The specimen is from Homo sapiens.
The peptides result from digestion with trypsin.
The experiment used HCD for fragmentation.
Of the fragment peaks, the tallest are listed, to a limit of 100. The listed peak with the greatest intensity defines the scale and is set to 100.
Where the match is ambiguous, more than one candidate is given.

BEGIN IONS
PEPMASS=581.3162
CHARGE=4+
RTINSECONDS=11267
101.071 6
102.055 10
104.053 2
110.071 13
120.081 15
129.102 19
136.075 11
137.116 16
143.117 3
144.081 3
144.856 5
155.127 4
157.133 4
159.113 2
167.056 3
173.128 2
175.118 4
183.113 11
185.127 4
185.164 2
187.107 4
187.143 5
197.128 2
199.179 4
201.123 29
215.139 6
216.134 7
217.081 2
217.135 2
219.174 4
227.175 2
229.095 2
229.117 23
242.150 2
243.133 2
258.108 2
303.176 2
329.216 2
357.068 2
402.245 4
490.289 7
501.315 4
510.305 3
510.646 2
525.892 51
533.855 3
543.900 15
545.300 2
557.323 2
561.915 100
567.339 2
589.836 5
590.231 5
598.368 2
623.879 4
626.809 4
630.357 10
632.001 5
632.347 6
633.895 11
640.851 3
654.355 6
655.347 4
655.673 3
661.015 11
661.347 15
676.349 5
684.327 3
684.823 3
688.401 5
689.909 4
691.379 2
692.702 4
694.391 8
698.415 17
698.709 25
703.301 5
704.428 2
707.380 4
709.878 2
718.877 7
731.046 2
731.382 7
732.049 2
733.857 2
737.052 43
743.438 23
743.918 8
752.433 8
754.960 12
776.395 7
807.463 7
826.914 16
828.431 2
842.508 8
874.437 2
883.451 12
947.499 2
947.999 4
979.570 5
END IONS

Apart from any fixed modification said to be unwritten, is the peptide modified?
No, there is none to report.

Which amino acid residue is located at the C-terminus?
Arginine (R)

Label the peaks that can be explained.
101.071: imm(Q) | 102.055: imm(E) | 110.071: imm(H) | 175.118: y(1)+ | 201.123: a(2)+ | 229.117: b(2)+ | 303.176: y(2)+ | 329.216: int. LSK | 402.245: y(3)+ | 490.289: y(8)++ | 501.315: y(4)+ | 557.323: b(5)+ | 589.836: y(10)++ | 630.357: y(5)+ | 632.001: y(16)+++ | 654.355: y(11)++ | 661.015: y(17)+++ | 661.347: y(17)+++ iso1 | 698.709: y(18)+++ | 709.878: y(12)-H2O++ | 718.877: y(12)++ | 737.052: y(19)+++ | 743.438: y(6)+ | 776.395: y(13)++ | 826.914: y(14)++ | 842.508: y(7)+ | 883.451: y(15)++ | 947.499: y(16)++ | 979.570: y(8)+

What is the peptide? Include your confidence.
1. LDLSKLTDEEAQHVLEVVQR (99%)

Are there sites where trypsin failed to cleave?
Yes: after K5 (1 in all).

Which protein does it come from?
Melanophilin (MLPH, Q9BV36), residues 5 to 24.

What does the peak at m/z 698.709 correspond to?
At m/z 698.709: y(18)+++, corresponding to the last 18 residues (LSKLTDEEAQHVLEVVQR), charge 3+.